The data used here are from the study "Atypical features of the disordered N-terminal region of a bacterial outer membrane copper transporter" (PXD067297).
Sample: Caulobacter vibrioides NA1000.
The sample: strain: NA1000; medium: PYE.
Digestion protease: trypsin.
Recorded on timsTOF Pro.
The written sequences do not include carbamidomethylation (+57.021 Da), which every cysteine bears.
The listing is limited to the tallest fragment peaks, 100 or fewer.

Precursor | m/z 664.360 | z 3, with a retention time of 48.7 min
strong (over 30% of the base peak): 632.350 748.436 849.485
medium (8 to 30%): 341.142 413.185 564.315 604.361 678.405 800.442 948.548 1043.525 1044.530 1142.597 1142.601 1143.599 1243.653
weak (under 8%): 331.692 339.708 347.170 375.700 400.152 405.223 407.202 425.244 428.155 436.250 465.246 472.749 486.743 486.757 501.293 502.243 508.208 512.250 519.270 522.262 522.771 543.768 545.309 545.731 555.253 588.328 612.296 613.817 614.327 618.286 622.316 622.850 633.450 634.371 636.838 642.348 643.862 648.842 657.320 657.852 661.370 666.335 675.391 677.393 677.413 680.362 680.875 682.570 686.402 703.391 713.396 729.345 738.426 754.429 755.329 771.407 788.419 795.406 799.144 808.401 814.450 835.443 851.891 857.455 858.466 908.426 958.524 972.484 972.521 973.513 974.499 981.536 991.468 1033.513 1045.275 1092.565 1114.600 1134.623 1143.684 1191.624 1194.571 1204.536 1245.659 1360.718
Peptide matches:
  RTFNIPAGDAVTALQAFAK, probability 99%
Modifications: none; Bond coverage: 12 of 18; Protein's organism: Caulobacter vibrioides; Stretches of unproven order: R1-F3, P6-A7, A16-K19
Identified fragments:
347.170	internal-QAF
405.223	b3
425.244	y8++
436.250	y4
486.743	b9++
501.293	y10-H2O++
502.243	b4-NH3
519.270	b4
522.262	b10++
564.315	y5
613.817	b12-NH3++
622.316	b12++
632.350	b5
648.842	b13-H2O++
657.852	b13++
677.393	y6
680.362	y14++
748.436	y7
800.442	b7
849.485	y8
857.455	b8
858.466	y17-H2O++
948.548	y9
972.484	b9
1043.525	b10
1114.600	a11
1134.623	y11
1142.597	b11
1143.599	b11 iso1
1191.624	y12
1243.653	b12
1245.659	y13-NH3